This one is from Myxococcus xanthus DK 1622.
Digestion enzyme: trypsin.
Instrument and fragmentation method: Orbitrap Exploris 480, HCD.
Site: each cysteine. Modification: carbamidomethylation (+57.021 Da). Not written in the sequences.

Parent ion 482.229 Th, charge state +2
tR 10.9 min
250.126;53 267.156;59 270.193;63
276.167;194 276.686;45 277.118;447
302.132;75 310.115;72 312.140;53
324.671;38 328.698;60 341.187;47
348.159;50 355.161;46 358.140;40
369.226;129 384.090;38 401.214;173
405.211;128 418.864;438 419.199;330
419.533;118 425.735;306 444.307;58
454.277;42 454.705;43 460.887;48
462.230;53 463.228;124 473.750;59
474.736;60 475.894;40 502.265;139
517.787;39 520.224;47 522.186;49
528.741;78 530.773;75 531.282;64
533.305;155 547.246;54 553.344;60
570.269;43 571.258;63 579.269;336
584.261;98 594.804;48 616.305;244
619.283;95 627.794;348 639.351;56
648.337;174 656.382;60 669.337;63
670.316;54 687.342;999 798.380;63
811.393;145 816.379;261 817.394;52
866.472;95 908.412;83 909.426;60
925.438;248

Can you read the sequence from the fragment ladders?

Precursor neutral mass is 962.443 Da (m/z 482.229, charge state 2+).

y-ion series, C-terminus onward, starting at 19.018 (water plus a proton):
y? 401.214: +382.196 = an unassigned stretch
y? 502.265: +101.051 = T
y? 616.305: +114.040 = N
y? 687.342: +71.037 = A
y? 816.379: +129.037 = E
From: last y ion; to: whole peptide (MH+); difference: 147.07 = F

b ions read from the N-terminal end; the starting point is a proton (1.007):
b2 277.118: +276.111 = tentatively E + F, order unknown
b3 348.159: +71.041 = A

So far the sequence reads FEANT<gap 382.196>, with masses in place of the unread parts.

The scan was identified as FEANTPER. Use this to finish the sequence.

382.196 Da is PER, whose residues add up to 382.196.
Its calculated mass is 962.446 Da, and the precursor gives 962.443.

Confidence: very strong
Ion assignments:
277.12: b2
348.16: b3
401.21: y3
502.27: y4
616.31: y5
669.34: y6-H2O
670.32: y6-NH3
687.34: y6
798.38: y7-H2O
816.38: y7
Probably mixed in: TSPTMNYDKETR/3 at m/z 481.56, with y2 276.17, y3 405.21, y4 533.31, y6 811.39, y7 925.44